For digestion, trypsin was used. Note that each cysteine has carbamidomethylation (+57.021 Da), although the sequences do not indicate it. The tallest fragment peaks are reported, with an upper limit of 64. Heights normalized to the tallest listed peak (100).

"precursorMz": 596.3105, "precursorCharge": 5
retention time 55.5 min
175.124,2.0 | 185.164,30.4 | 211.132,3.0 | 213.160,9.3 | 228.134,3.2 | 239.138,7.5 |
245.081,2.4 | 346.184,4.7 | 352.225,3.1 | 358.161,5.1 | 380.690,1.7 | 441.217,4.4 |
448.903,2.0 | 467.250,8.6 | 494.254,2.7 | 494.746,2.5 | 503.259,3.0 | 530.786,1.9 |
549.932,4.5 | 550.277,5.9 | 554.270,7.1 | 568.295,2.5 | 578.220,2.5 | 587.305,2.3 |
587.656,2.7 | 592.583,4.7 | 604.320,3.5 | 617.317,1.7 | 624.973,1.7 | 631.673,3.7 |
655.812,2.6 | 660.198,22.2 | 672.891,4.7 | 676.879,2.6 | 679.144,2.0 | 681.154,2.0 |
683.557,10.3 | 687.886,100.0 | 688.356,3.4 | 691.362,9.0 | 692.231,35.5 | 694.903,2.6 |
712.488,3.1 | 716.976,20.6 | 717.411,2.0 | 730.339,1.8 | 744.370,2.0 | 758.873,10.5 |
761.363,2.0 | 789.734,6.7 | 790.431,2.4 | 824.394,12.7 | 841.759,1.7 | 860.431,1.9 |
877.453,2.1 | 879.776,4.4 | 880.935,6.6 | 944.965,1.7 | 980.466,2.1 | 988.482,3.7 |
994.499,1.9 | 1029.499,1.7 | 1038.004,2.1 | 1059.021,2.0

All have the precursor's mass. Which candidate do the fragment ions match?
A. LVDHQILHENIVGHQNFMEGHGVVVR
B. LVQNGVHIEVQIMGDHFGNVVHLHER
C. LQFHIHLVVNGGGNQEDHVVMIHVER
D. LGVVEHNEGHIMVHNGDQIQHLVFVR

The answer is LVQNGVHIEVQIMGDHFGNVVHLHER, option B. Counting the matched b and y ions gives 1 for A, 18 for B, 1 for C and 1 for D.

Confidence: 0.99
Annotation: 185.164 [a2] | 213.160 [b2] | 346.184 [y5(2+)] | 441.217 [y3] | 448.903 [y11(3+)] | 530.786 [y9(2+)] | 549.932 [y14(3+)] | 604.320 [y10(2+)] | 691.362 [y5] | 758.873 [y13(2+)] | 789.734 [y20(3+)] | 790.431 [y6] | 824.394 [y14(2+)] | 841.759 [y22(3+)] | 879.776 [y23(3+)] | 880.935 [y15(2+)] | 944.965 [y16(2+)] | 994.499 [y17(2+)] | 1059.021 [y18(2+)]